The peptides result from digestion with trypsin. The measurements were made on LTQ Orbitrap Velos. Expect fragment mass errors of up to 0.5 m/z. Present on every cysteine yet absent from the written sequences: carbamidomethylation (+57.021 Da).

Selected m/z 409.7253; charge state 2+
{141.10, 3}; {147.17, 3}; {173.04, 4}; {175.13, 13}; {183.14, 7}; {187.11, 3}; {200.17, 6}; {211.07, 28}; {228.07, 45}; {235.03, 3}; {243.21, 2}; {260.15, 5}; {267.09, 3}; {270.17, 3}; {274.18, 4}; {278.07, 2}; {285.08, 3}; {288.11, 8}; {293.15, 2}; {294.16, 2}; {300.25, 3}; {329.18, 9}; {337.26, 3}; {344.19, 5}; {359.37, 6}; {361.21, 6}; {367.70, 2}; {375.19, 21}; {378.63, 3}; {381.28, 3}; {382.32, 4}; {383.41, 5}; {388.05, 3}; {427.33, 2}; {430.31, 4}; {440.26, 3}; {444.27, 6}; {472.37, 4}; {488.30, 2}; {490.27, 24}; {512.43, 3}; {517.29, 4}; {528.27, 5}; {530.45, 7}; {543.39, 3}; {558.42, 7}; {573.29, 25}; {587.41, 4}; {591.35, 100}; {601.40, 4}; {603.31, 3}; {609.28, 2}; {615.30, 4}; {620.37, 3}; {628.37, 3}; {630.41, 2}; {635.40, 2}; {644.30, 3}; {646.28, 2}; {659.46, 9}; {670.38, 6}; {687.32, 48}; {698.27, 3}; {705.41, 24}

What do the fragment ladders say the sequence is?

The precursor sits at m/z 409.7253 with charge 2+, so the neutral mass is 817.436 Da.

y-ion series, C-terminus onward, starting at 19.018 (water plus a proton):
y1 175.13: +156.11 = R
y2 274.18: +99.05 = V
y3 375.19: +101.01 = T
y4 490.27: +115.08 = D
y5 591.35: +101.08 = T
y6 705.41: +114.06 = N
Last y -> MH+ (whole peptide): 113.03 = L/I

Take a proton (1.007) as the start and read the b series from the N-terminus:
b2 228.07: +227.06 = possibly A + R, or K/Q + V, or L/I + N
b3 329.18: +101.11 = T
b4 444.27: +115.09 = D
b6 644.30: +200.03 = possibly A + E, or L/I + S, or T + V
The whole peptide (MH+ - H2O) lies 156.13 above the last b ion, matching R

Record: peptide INTDTVR, matched; mass 817.429 Da, calculated. Note that the steps do not separate L from I.

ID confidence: near certain
Marked peaks:
* 175.13 = y1
* 200.17 = a2
* 211.07 = b2-NH3
* 228.07 = b2
* 274.18 = y2
* 329.18 = b3
* 375.19 = y3
* 444.27 = b4
* 490.27 = y4
* 528.27 = b5-NH3
* 573.29 = y5-H2O
* 591.35 = y5
* 644.30 = b6
* 687.32 = y6-H2O
* 705.41 = y6